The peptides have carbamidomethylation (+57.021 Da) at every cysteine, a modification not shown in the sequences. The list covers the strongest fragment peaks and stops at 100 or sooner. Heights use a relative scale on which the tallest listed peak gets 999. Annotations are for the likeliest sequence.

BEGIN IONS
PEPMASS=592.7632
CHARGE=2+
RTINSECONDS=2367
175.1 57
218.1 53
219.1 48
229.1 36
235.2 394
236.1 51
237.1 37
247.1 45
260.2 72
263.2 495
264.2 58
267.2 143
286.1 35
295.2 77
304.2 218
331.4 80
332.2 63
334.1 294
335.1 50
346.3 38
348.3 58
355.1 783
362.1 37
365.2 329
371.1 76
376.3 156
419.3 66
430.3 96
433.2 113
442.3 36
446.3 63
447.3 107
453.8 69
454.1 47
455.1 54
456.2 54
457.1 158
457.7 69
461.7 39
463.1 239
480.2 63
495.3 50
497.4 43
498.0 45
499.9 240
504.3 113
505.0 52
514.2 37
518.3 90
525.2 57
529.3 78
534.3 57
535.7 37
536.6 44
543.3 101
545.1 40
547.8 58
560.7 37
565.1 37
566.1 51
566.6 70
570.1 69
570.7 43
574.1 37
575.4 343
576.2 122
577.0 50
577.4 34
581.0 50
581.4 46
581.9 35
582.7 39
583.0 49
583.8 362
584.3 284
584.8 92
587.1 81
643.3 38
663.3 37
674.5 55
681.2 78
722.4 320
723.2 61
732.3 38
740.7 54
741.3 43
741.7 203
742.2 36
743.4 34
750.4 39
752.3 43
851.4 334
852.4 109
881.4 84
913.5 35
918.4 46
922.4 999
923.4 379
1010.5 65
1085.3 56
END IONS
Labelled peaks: 175.1 y1+, 304.2 y2+, 433.2 y3+, 504.3 y4+, 722.4 y6+, 851.4 y7+, 922.4 y8+, 543.3 y9++, 263.2 b2+, 334.1 b3+, 463.1 b4+, 752.3 b7+, 881.4 b8+, 1010.5 b9+, 663.3 b6-H2O+, 235.2 a2+, 583.8 p-H2O++, 723.2 y6+ iso1, 852.4 y7+ iso1, 923.4 y8+ iso1
Candidate: VYAEMSAEER (confident, 99%)
Mods: none | Molecular formula: C49H77N13O19S | Monoisotopic mass: 1183.5179 Da | Error: -5.1 ppm | Intensity explained: 43% | Cleavages seen: 8 of 9 | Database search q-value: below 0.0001 | Taxon: Prymnesium parvum | Observed mass: 1183.512 Da

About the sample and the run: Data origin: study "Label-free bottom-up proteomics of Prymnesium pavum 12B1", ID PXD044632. The biological material was derived from Prymnesium parvum. The enzyme used for digestion was trypsin. Instrument: Orbitrap Fusion, CID. Low-resolution MS/MS; allow 0.5 m/z on fragment masses.